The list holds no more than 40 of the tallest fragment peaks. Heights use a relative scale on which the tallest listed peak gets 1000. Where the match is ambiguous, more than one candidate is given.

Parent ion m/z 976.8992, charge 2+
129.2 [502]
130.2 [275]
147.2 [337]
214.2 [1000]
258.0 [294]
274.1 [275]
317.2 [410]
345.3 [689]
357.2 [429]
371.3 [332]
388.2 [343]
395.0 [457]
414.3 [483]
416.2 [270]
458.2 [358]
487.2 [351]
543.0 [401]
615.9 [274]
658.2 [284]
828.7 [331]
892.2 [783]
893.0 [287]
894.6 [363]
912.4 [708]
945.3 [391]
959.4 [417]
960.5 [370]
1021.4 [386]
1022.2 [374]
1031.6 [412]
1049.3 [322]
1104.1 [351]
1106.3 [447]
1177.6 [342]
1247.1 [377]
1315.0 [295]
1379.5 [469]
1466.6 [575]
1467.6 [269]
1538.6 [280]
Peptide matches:
1. VNMAASDSGVESFDEGNSH (confidence 99%)
Modifications: none
Molecular formula: C78H117N23O34S
Calculated mass: 1951.7854 Da
Share of listed intensity explained: 46%
Bond coverage: 12 of 18
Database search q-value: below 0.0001
Neutral mass: 1951.784 Da
Labelled peaks: 214.2 [b2], 317.2 [a3], 345.3 [b3], 357.2 [y3], 388.2 [a4], 414.3 [y4], 416.2 [b4], 487.2 [b5], 543.0 [y5], 658.2 [y6], 892.2 [y8], 1021.4 [y9], 1177.6 [y11], 1379.5 [y13], 1466.6 [y14], 1467.6 [y14+i]

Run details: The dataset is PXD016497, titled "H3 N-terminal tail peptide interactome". organism=Xenopus laevis. Recorded for this sample: material: egg extract; extract: biotinylated H3.3 N-terminal tail peptide pull-down, streptavidin beads. The proteins were cleaved with trypsin. Measured on Orbitrap Fusion (HCD). Fragment m/z values are accurate only to about 0.5.